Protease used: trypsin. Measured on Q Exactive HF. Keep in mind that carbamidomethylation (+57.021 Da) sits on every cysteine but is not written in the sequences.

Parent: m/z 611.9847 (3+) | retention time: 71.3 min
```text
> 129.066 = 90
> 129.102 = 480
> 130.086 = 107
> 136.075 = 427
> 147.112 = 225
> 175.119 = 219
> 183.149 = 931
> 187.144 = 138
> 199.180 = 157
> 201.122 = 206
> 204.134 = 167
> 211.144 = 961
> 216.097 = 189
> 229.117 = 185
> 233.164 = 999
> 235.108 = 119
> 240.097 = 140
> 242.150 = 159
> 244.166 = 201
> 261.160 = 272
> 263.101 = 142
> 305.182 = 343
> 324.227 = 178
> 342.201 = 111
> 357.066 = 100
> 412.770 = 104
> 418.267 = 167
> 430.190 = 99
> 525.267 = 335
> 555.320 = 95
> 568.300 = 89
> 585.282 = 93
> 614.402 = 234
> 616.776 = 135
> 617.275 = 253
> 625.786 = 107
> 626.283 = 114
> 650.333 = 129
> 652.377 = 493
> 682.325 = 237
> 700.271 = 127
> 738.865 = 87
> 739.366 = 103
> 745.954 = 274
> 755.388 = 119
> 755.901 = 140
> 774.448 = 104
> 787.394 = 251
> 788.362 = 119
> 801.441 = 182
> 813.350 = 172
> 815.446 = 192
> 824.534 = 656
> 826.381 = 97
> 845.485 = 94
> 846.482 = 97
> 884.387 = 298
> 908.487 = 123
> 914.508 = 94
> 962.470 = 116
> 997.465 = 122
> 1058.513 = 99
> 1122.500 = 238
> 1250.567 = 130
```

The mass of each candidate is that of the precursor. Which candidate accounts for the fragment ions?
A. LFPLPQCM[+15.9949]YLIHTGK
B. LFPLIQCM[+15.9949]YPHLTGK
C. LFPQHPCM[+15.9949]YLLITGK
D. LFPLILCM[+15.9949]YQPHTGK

Option B, LFPLIQCM[+15.9949]YPHLTGK.

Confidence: 0.99
Identified fragments: 233.164 (a(2)+), 652.377 (y(6)+), 129.102 (y(1)-H2O+), 136.075 (imm Y), 305.182 (y(3)+), 525.267 (y(13)+++), 261.160 (b(2)+), 617.275 (y(10)-NH3++), 787.394 (y(13)++), 1122.500 (y(9)+), 682.325 (y(11)++), 147.112 (y(1)+), 201.122 (y(4)-NH3++), 815.446 (y(7)+), 324.227 (int. PLI), 204.134 (y(2)+), 418.267 (y(4)+), 616.776 (y(10)-H2O++), 1250.567 (y(10)+), 650.333 (y(11)-CH4SO++), 962.470 (y(8)+), 626.283 (y(10)++ M+1), 130.086 (y(1)-NH3+), 625.786 (y(10)++), 739.366 (y(12)++ M+1), 1058.513 (y(9)-CH4SO+), 555.320 (y(5)+), 738.865 (y(12)++)